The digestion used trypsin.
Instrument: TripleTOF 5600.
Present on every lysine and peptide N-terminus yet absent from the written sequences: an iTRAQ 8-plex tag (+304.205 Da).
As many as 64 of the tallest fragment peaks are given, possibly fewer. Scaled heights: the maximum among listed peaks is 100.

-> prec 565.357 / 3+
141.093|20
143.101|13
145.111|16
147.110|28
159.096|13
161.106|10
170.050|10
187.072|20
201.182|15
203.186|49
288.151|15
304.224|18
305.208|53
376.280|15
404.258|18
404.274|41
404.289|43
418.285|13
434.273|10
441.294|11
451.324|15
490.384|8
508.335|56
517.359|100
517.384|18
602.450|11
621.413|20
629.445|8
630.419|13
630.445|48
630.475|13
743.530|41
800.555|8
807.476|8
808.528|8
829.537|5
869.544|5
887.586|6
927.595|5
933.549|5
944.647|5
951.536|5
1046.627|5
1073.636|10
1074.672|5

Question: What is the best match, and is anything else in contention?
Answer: VLLLGSGELGK (confident, 99%)

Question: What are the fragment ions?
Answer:
451.32,y1+
508.34,y2+
621.41,y3+
807.48,y5+
404.26,y5++
951.54,y7+
404.27,b1+
517.36,b2+
630.45,b3+
743.53,b4+
800.56,b5+
887.59,b6+
1073.64,b8+
434.27,y1-NH3+
933.55,y7-H2O+
1046.63,y8-H2O+
869.54,b6-H2O+
376.28,a1+
602.45,a3+
187.07,GE internal
305.21,whole tag

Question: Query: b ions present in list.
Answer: b1, b2, b3, b4, b5, b6 and b8.

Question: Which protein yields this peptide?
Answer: Formate-dependent phosphoribosylglycinamide formyltransferase (purT, A0A097QR70), residues 19 to 29.

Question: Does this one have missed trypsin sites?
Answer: No missed sites.

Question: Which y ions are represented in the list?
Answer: y1, y2, y3, y5 and y7.